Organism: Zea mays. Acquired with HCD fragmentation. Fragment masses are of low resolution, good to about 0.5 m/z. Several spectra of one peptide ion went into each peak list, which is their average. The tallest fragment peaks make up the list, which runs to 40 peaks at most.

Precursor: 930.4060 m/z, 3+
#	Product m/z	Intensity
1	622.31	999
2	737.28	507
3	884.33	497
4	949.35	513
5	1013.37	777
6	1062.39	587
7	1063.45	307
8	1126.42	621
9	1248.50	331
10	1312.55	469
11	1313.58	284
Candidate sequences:
#1 FSYGPDTYFGNEVSVLEM(+15.99)DGQFDR (prob. 90%)
Modified residues: oxidation on M18
Elemental formula: C124H173N29O43S
Calculated mass: 2788.1963 Da
Explained intensity: 80%
Residues the ladder does not order: F1-D6, T7-V13, S14-V15, G20-R24
Peak annotations: y5 622.31, y6 737.28, y7 884.33, y8 1013.37, y9 1126.42, y11 1312.55, y18^2 1062.39, y11 isotope 1313.58